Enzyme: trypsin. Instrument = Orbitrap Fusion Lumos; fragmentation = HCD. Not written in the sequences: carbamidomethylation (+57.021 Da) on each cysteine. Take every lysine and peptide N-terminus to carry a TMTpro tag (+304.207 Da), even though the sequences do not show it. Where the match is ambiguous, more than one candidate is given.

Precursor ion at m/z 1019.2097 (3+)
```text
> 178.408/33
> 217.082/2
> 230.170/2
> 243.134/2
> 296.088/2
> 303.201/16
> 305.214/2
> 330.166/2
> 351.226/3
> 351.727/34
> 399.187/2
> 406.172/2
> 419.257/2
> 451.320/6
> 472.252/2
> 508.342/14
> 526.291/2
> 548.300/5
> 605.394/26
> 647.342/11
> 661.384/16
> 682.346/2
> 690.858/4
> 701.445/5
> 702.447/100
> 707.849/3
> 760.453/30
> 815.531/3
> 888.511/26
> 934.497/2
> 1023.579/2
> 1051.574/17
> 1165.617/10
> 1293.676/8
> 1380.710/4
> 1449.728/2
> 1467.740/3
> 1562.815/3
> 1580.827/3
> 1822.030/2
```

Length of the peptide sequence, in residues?
22 residues in total.

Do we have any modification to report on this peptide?
No reportable modification.

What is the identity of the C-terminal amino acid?
Lysine (K).

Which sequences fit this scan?
NELVQYNQSSLSEIEDSLPPGK
Confidence in the match: near certain
Close rivals: none

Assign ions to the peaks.
702.447 = y4, 351.727 = y4 2+, 760.453 = b4, 605.394 = y3, 888.511 = b5, 1051.574 = b6, 661.384 = b3, 303.201 = y3 2+, 508.342 = y2, 1165.617 = b7, 1293.676 = b8, 451.320 = y1, 548.300 = b2, 1380.710 = b9, 1562.815 = b11-H2O, 1580.827 = b11, 1467.740 = b10, 815.531 = y5, 1449.728 = b10-H2O, 217.082 = internal-SE, 419.257 = b1, 1023.579 = a6, 305.214 = tag ion, 406.172 = internal-QYN, 330.166 = internal-LSE, 243.134 = internal-EL

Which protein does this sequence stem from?
Intermembrane lipid transfer protein VPS13A (VPS13A, Q96RL7), residues 2422 to 2443.

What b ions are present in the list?
b1, b2, b3, b4, b5, b6, b7, b8, b9, b10 and b11.

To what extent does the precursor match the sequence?
Calculated m/z: 1019.2075; error: +2.2 ppm.